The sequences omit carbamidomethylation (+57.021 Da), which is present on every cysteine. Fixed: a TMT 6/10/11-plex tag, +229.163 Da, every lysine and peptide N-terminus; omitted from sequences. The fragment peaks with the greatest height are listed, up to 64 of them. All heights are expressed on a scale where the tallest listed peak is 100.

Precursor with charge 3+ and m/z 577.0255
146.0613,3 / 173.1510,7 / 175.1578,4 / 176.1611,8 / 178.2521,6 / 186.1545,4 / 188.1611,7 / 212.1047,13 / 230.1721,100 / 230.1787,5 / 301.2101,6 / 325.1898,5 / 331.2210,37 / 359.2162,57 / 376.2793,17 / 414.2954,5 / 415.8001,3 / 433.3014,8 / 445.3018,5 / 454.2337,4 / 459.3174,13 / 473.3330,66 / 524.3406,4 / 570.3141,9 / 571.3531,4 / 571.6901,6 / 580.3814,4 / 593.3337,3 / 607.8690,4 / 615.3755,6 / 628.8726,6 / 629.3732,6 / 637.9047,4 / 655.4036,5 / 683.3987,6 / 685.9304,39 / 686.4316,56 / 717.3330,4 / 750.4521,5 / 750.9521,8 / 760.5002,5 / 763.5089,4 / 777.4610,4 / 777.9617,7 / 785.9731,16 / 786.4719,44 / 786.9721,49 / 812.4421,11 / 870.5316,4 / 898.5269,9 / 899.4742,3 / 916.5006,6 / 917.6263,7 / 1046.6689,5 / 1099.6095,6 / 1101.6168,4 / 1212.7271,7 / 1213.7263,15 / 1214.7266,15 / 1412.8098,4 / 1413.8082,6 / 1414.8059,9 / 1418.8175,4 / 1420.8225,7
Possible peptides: {"EPNLESKPK": "99%"}
Chemical formula: C69[13C]12H136N15[15N]3O22 | Mass error: +9.0 ppm | Explained intensity: 59% | Cleavages seen: 7 of 8 | Protein match: Major facilitator superfamily MFS_1 (Dhaf_3226, B8G1J2) | Location: 187-195 | Order not shown by the fragments: P2-N3
Peak assignments: 376.2793 [y1], 473.3330 [y2], 415.8001 [y3++], 917.6263 [y4], 459.3174 [y4++], 1046.6689 [y5], 580.3814 [y6++], 685.9304 [y8++], 359.2162 [b1], 570.3141 [b3], 683.3987 [b4], 812.4421 [b5], 899.4742 [b6], 628.8726 [b7++], 331.2210 [a1], 655.4036 [a4], 571.3531 [parent-NH3+++], 325.1898 [int. PNL], 454.2337 [int. PNLE], 898.5269 [int. PNLESK], 230.1721 [tag ion], 571.6901 [parent-NH3+++ isotope], 629.3732 [b7++ isotope], 686.4316 [y8++ isotope]

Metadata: The specimen is from Desulfitobacterium hafniense DCB-2. enzyme=trypsin. MS instrument: Orbitrap Fusion Lumos | fragmentation: HCD.